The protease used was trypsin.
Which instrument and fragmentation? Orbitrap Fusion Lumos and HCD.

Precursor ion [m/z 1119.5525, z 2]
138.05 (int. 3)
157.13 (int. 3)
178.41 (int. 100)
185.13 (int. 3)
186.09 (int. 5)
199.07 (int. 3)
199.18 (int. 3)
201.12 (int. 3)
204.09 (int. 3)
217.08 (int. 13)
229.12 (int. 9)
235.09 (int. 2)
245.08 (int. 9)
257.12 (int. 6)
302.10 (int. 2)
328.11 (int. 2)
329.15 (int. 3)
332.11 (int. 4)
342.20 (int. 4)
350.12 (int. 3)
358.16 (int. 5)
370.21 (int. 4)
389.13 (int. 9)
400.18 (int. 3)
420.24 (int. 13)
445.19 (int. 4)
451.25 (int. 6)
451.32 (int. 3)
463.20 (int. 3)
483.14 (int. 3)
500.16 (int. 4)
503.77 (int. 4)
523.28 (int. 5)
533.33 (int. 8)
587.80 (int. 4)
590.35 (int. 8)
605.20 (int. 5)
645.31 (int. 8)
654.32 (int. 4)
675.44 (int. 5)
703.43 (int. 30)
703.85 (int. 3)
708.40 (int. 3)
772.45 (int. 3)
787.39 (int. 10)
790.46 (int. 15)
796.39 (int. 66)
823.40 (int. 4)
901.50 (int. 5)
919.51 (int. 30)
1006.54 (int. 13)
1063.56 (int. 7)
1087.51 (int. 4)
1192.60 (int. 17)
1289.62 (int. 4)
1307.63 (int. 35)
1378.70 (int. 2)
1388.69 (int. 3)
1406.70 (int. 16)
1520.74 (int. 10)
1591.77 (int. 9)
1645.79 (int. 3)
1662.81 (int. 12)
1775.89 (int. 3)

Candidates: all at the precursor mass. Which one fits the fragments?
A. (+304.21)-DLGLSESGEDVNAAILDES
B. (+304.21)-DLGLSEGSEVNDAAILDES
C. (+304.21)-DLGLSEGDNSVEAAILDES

Candidate A, (+304.21)-DLGLSESGEDVNAAILDES. Totals of matched b and y ions: 18 for A, 15 for B and 13 for C.

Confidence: 0.99
Matched peaks: internal AI-CO at 157.13; internal AI at 185.13; internal NA at 186.09; internal LS at 201.12; y2-H2O at 217.08; internal LD at 229.12; y2 at 235.09; internal ED at 245.08; internal NAA at 257.12; internal GED at 302.10; internal DVN at 329.15; y3-H2O at 332.11; internal ILD at 342.20; y3 at 350.12; internal LDE at 358.16; internal NAAI at 370.21; internal SGED at 389.13; internal DVNA at 400.18; b1 at 420.24; y4-H2O at 445.19; y4 at 463.20; b2 at 533.33; b3 at 590.35; a4 at 675.44; b4 at 703.43; b5-H2O at 772.45; b5 at 790.46; b6-H2O at 901.50; b6 at 919.51; b7 at 1006.54; b8 at 1063.56; b9 at 1192.60; b10-H2O at 1289.62; b10 at 1307.63; a11 at 1378.70; b11-H2O at 1388.69; b11 at 1406.70; b12 at 1520.74; b13 at 1591.77; b14-NH3 at 1645.79; b14 at 1662.81; b15 at 1775.89